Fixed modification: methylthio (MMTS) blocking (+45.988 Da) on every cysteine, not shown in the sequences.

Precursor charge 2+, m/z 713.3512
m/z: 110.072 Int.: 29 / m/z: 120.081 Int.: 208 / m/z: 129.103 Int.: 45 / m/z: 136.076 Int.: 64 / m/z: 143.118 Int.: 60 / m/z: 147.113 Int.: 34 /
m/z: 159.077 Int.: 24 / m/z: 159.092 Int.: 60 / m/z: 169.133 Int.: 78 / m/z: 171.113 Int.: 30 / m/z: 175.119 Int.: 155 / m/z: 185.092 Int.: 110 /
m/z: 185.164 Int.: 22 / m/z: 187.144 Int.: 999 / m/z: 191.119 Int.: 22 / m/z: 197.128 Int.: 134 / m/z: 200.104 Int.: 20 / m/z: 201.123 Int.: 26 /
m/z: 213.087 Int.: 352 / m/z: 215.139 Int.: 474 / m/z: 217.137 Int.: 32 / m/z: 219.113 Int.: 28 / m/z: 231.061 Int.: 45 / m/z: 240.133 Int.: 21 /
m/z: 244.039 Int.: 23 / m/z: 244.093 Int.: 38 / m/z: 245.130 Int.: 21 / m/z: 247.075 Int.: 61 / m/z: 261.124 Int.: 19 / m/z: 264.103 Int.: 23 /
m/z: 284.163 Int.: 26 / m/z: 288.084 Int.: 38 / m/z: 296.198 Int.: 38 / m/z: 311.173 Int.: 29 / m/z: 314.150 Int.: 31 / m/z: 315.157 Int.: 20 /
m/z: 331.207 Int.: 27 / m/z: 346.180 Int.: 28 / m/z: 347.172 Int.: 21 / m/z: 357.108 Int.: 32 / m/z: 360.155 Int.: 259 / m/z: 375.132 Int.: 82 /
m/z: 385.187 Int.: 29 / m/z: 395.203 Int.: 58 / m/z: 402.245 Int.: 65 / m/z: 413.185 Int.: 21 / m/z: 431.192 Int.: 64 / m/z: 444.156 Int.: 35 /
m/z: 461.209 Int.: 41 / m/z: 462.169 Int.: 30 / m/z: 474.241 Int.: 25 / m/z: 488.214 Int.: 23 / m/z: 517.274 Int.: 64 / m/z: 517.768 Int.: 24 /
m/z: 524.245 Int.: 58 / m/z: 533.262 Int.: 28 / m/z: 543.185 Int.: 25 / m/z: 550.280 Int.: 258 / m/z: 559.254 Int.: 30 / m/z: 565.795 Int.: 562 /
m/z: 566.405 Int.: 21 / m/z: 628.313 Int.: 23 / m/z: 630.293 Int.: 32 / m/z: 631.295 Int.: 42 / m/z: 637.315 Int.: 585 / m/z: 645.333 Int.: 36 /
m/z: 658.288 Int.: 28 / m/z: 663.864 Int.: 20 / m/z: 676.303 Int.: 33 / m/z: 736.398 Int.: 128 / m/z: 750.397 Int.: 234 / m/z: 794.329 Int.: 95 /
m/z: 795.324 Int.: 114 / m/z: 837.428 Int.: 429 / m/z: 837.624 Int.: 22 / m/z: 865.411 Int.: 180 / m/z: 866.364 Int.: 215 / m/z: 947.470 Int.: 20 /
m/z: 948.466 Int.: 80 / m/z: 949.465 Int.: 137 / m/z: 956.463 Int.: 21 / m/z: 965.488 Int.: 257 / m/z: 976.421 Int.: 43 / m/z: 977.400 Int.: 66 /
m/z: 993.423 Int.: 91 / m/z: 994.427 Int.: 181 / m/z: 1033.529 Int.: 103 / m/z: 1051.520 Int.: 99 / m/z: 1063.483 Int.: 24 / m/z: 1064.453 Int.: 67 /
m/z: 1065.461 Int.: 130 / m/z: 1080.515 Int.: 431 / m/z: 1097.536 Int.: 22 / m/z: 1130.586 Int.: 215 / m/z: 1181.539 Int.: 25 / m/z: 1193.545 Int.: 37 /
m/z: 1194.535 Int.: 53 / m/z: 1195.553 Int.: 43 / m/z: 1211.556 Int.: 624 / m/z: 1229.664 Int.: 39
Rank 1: TIMDQSISPFMR - 0.99
PTMs: none
Calculated monoisotopic mass: 1424.6792 Da
Share of listed intensity explained: 54%
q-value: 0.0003
Neutral mass: 1424.688 Da
Residues whose order the peaks leave open: T1-I2, P9-M11
Peak assignments: 120.081 (Imm-F), 175.119 (y1), 185.092 (internal-SP), 187.144 (a2), 197.128 (b2-H2O), 201.123 (internal-SI), 215.139 (b2), 217.137 (internal-IM-CO), 244.093 (internal-DQ), 245.130 (internal-IM), 247.075 (internal-MD), 346.180 (b3), 375.132 (internal-MDQ), 461.209 (b4), 462.169 (internal-MDQS), 474.241 (y8-H2O²⁺), 488.214 (internal-IMDQ), 550.280 (y4), 637.315 (y5), 658.288 (b6-H2O), 676.303 (b6), 750.397 (y6), 837.428 (y7), 947.470 (y8-H2O), 948.466 (y8-NH3), 965.488 (y8), 1063.483 (y9-NH3), 1080.515 (y9), 1193.545 (y10-H2O), 1194.535 (y10-NH3), 1211.556 (y10)

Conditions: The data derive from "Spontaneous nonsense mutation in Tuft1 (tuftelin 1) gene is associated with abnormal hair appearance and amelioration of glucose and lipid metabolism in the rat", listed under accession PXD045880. The origin of the sample is Rattus norvegicus. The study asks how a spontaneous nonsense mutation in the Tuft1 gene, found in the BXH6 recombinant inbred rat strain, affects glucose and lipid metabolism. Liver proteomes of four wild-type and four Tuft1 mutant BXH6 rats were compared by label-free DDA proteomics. The sample: strain: BXH6 recombinant inbred; material: liver; genotype: wild type. The proteins had been digested by trypsin. The spectra come from Orbitrap Exploris 480, and fragmentation was by HCD.